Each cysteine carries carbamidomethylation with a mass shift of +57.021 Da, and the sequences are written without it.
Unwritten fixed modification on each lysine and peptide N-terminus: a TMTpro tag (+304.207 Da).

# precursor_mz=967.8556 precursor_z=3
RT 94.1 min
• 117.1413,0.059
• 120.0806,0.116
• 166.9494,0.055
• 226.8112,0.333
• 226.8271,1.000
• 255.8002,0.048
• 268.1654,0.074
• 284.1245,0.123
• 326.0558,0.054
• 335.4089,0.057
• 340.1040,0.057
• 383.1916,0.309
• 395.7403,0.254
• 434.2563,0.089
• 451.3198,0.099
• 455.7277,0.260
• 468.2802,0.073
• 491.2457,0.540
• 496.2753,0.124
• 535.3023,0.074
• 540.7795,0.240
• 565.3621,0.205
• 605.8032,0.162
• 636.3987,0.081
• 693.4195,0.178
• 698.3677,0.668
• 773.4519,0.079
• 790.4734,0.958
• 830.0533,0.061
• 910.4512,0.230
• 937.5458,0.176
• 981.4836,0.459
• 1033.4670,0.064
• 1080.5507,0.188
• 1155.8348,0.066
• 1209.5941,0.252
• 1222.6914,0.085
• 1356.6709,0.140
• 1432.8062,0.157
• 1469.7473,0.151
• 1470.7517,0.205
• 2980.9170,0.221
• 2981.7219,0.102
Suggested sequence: ETYPDAVEFLPLGDLFPGANK
Match confidence: 0.99
Elemental formula: C123[13C]14H207N25[15N]4O39
Calculated monoisotopic mass: 2900.5457 Da
Mass error: -0.3 ppm
Share of listed intensity explained: 60%
Bond coverage: 15 of 20
Neutral mass: 2900.545 Da
Fragment annotation:
  120.0806 imm F
  268.1654 int PLG
  284.1245 int PDA
  383.1916 int PDAV
  395.7403 y(5)(2+)
  434.2563 b(1)
  451.3198 y(1)
  496.2753 int PLGDL
  535.3023 b(2)
  565.3621 y(2)
  636.3987 y(3)
  693.4195 y(4)
  698.3677 b(3)
  773.4519 y(12)(2+)
  790.4734 y(5)
  910.4512 b(5)
  937.5458 y(6)
  981.4836 b(6)
  1080.5507 b(7)
  1209.5941 b(8)
  1356.6709 b(9)
  1432.8062 y(11)
  1469.7473 b(10)
  1470.7517 b(10) iso1

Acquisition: The digesting enzyme was trypsin. Instrument: Orbitrap Fusion Lumos.